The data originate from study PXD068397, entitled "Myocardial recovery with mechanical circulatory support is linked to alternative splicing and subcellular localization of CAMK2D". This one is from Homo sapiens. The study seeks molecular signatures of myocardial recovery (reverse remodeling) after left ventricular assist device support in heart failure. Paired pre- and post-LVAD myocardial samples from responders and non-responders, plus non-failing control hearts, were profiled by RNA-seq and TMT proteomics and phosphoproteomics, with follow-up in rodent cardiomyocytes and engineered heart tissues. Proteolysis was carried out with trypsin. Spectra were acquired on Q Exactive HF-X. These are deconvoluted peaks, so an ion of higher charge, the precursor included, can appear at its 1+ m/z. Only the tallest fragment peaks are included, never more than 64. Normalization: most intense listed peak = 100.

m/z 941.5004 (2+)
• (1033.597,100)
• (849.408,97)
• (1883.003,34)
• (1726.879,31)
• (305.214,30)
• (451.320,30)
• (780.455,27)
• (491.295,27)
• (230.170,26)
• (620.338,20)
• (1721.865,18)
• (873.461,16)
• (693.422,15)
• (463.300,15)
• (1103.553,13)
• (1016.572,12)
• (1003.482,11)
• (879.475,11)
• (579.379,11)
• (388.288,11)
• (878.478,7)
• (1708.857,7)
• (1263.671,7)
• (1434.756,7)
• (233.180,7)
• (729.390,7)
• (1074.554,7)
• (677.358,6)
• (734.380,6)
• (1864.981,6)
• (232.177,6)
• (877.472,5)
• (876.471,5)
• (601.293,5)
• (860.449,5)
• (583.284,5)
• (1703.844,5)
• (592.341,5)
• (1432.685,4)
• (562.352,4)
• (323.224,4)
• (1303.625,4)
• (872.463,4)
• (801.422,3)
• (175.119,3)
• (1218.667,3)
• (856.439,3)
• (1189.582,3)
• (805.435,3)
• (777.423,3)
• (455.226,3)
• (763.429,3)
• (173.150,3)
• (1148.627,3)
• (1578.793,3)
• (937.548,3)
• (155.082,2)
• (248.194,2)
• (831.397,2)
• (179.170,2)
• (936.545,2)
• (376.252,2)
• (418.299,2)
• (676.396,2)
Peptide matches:
1. [+304.2071]-WEGGDPGVSNQK[+304.2071] | 0.99
PTMs: a TMTpro tag on the N-terminus and a TMTpro tag on K12
Precursor mass error: -0.8 ppm
Bond coverage: 11 of 11
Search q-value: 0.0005
From protein: Heat shock 70 kDa protein 12A (HSPA12A, O43301)
Protein positions: 87-98
Species: Homo sapiens
Peaks accounted for: 155.082 PG internal, 305.214 cleaved tag, 451.320 y1, 455.226 PGVSN internal, 463.300 a1, 491.295 b1, 562.352 y2-NH3, 579.379 y2, 583.284 PGVSNQ internal, 592.341 a2, 620.338 b2, 676.396 y3-NH3, 677.358 b3, 693.422 y3, 734.380 b4, 763.429 y4-NH3, 780.455 y4, 831.397 b5-H2O, 849.408 b5, 936.545 y6, 1003.482 b7, 1016.572 y7-NH3, 1033.597 y7, 1148.627 y8, 1189.582 b9, 1303.625 b10